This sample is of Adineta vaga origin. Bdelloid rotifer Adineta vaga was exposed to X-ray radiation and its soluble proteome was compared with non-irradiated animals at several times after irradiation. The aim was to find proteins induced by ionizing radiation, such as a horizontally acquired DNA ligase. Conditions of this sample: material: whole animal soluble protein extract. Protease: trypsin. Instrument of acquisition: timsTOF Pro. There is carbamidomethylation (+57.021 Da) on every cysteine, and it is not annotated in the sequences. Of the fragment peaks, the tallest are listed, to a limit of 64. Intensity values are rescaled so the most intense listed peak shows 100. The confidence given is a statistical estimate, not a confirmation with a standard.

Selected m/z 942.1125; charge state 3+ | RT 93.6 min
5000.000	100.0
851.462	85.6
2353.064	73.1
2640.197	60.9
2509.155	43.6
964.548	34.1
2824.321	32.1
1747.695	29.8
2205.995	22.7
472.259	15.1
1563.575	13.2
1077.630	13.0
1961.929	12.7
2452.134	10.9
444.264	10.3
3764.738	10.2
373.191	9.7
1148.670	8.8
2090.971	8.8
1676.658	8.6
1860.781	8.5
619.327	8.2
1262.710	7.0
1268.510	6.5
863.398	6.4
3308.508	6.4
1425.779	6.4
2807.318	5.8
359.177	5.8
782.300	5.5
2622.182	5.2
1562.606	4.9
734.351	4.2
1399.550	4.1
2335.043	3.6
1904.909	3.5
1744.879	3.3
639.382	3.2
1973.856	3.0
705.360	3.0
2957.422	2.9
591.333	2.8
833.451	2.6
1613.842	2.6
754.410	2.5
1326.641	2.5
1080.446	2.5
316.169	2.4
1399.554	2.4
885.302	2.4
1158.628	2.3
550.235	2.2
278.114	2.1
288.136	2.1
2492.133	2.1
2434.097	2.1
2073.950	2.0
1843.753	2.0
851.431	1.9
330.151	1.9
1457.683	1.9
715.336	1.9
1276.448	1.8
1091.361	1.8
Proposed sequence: AIMGVFDEGCMGMYNAIIPDELLHK (very high)
Chemical formula: C124H194N30O37S4
Precursor mass error: +1.9 ppm
Intensity explained: 77%
Stretches of unproven order: A1-I2, E21-K25
Ions assigned: int YN at 278.114; int MGV at 288.136; b3 at 316.169; b4 at 373.191; a5 at 444.264; b5 at 472.259; a6 at 591.333; b6 at 619.327; y5 at 639.382; int PDELLH at 705.360; b7 at 734.351; y6 at 754.410; y7-H2O at 833.451; y7 at 851.462; b8 at 863.398; y8 at 964.548; y9 at 1077.630; b10 at 1080.446; y10 at 1148.670; y11 at 1262.710; b12 at 1268.510; b13 at 1399.550; y12 at 1425.779; b14 at 1562.606; y14 at 1613.842; b15 at 1676.658; y15 at 1744.879; b16 at 1747.695; b17-NH3 at 1843.753; b17 at 1860.781; y16 at 1904.909; y17 at 1961.929; b18 at 1973.856; y18-NH3 at 2073.950; y18 at 2090.971; y19 at 2205.995; y20-H2O at 2335.043; y20 at 2353.064; y21 at 2452.134; y22-NH3 at 2492.133; y22 at 2509.155; y23-H2O at 2622.182; y23 at 2640.197; precursor at 2824.321